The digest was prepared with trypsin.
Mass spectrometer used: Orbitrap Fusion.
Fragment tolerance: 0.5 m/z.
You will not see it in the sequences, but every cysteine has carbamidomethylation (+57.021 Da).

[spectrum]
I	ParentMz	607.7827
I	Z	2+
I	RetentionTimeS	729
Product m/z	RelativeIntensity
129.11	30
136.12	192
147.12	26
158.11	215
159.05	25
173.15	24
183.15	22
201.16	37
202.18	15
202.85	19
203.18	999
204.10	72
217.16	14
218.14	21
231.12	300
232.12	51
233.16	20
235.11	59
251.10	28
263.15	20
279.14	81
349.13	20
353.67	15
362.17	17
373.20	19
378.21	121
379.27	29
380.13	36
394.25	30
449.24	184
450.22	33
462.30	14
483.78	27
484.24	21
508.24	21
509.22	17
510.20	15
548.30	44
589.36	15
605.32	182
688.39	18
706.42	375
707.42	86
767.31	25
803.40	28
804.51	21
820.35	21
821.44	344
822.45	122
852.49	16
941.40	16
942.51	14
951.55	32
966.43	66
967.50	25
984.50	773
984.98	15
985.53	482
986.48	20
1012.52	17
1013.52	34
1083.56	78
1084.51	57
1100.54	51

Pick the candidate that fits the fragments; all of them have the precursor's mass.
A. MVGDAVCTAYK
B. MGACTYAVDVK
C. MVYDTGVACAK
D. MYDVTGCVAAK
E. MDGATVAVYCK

Answer: C

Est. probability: 99%
Peak identities:
147.12 y1
218.14 y2
378.21 y3
449.24 y4
548.30 y5
605.32 y6
706.42 y7
821.44 y8
984.50 y9
1083.56 y10
231.12 b2
394.25 b3
129.11 y1-H2O
201.16 y2-NH3
688.39 y7-H2O
803.40 y8-H2O
966.43 y9-H2O
483.78 y9-H2O(2+)
820.35 b8-NH3
203.18 a2
136.12 Imm-Y
379.27 y3 M+1
450.22 y4 M+1
707.42 y7 M+1
822.45 y8 M+1
1084.51 y10 M+1